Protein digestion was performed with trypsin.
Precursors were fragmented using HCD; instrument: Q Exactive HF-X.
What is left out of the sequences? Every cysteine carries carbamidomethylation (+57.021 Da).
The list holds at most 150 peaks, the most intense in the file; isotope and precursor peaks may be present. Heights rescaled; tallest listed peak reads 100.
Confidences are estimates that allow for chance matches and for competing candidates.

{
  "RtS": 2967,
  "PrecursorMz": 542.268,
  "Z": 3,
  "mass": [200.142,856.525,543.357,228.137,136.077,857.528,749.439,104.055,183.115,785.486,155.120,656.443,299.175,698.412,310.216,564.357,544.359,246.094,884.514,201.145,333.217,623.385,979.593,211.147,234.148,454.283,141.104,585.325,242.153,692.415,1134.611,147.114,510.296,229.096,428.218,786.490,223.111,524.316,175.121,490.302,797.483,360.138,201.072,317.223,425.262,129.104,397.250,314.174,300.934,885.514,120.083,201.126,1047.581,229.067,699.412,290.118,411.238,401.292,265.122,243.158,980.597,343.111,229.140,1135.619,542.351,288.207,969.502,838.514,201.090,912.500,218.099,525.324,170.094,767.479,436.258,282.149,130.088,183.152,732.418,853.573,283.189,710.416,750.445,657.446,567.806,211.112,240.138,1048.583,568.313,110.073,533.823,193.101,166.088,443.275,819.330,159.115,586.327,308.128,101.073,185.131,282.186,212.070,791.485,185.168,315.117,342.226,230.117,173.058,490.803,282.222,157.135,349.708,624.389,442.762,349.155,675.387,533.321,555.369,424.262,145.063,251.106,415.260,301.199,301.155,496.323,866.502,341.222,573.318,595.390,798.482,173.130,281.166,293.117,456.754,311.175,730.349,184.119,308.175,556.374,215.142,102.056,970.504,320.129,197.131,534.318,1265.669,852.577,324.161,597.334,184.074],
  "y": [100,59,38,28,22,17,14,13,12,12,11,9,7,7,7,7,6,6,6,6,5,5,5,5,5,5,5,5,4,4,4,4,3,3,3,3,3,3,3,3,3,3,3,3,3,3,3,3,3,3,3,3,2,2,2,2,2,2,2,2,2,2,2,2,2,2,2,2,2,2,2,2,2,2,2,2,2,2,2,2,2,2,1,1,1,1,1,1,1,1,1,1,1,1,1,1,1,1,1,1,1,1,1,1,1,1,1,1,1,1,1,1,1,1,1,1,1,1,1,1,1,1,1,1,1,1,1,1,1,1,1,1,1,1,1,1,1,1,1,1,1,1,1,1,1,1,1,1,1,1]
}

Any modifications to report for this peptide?
No, nothing to report.

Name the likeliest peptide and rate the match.
MNNMSYSVLMHGLK, very strong, 99%

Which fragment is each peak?
104.06 imm(M), 110.07 imm(H), 129.10 y(1)-H2O, 130.09 y(1)-NH3, 136.08 imm(Y), 147.11 y(1), 159.12 y(3) 2+, 218.10 a(2), 229.07 b(2)-NH3, 246.09 b(2), 317.22 y(3), 343.11 b(3)-NH3, 349.71 y(6) 2+, 360.14 b(3), 442.76 y(8) 2+, 454.28 y(4), 567.81 y(10) 2+, 568.31 y(10) 2+ iso1, 585.33 y(5), 586.33 y(5) iso1, 698.41 y(6), 699.41 y(6) iso1, 797.48 y(7), 798.48 y(7) iso1, 866.50 y(8)-H2O, 884.51 y(8), 885.51 y(8) iso1, 1047.58 y(9), 1048.58 y(9) iso1, 1134.61 y(10), 1135.62 y(10) iso1, 1265.67 y(11)
Further peaks fit a co-eluting peptide: NIAEIPLVSK [z=2] - 228.14 b(2), 234.15 y(2), 299.18 b(3), 333.22 y(3), 428.22 b(4), 543.36 y(5), 656.44 y(6), 785.49 y(7), 856.53 y(8)